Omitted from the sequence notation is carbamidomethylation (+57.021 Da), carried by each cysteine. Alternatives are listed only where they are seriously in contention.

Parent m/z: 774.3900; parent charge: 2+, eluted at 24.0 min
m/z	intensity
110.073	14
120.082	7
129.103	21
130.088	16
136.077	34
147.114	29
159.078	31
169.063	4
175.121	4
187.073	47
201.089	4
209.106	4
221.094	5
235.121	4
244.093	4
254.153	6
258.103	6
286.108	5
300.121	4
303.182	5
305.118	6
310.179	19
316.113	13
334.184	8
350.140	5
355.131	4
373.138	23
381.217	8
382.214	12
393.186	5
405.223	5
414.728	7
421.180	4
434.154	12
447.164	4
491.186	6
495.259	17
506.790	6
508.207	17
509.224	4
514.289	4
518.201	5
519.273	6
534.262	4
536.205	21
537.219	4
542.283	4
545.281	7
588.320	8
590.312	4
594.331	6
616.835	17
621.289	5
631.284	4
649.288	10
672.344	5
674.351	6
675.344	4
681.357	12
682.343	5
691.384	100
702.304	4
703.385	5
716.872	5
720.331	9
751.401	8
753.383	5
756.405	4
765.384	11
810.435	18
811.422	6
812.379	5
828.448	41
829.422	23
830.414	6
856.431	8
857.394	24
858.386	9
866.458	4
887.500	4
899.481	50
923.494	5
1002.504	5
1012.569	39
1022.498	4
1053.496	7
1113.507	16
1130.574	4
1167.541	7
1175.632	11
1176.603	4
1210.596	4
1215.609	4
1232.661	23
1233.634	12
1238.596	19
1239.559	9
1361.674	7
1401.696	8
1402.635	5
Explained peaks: 147.114: y1+ +K, 310.179: y2+ +Y, 381.217: y3+ +A, 495.259: y4+ +N, 594.331: y5+ +V, 691.384: y6+ +P, 828.448: y7+ +H, 414.728: y7++, 899.481: y8+ +A, 1012.569: y9+ +L, 506.790: y9++, 1175.632: y10+ +Y, 588.320: y10++, 1232.661: y11+ +G, 616.835: y11++, 1361.674: y12+ +E, 681.357: y12++, 716.872: y13++ +A, 187.073: b2+ +DA, 316.113: b3+ +E, 373.138: b4+ +G, 536.205: b5+ +Y, 649.288: b6+ +L, 720.331: b7+ +A, 857.394: b8+ +H, 1053.496: b10+ +PV, 1167.541: b11+ +N, 1238.596: b12+ +A, 129.103: y1-H2O+, 130.088: y1-NH3+, 674.351: y6-NH3+, 811.422: y7-NH3+, 1215.609: y11-NH3+, 672.344: y12-H2O++, 169.063: b2-H2O+, 355.131: b4-H2O+, 518.201: b5-H2O+, 631.284: b6-H2O+, 702.304: b7-H2O+, 159.078: a2+, 508.207: a5+, 1210.596: a12+, 765.384: parent-H2O++, 201.089: internal-AE, 209.106: internal-AH, 221.094: internal-GY, 235.121: internal-HP, 350.140: internal-EGY, 382.214: internal-PVNA, 421.180: internal-AEGY, 545.281: internal-PVNAY, 110.073: H immonium, 136.077: Y immonium
Best hit: DAEGYLAHPVNAYK - secure
Formula: C70H102N18O22; Calculated monoisotopic mass: 1546.7416 Da; Error: +15.4 ppm; Explained intensity: 73%; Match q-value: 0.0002; Taxon: Homo sapiens

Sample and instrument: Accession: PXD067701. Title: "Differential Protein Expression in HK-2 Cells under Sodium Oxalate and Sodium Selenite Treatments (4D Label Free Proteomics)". Sample organism: Homo sapiens. Urea lysis, FASP trypsin digestion; nanoLC (EASY nLC 1200, 30 cm C18, 150 min gradient) on Q Exactive HF-X, data-dependent acquisition, HCD top 60. Conditions of this sample: strain: HK-2; material: cells. The peptides come from proteins digested with trypsin. Fragmentation was done with HCD.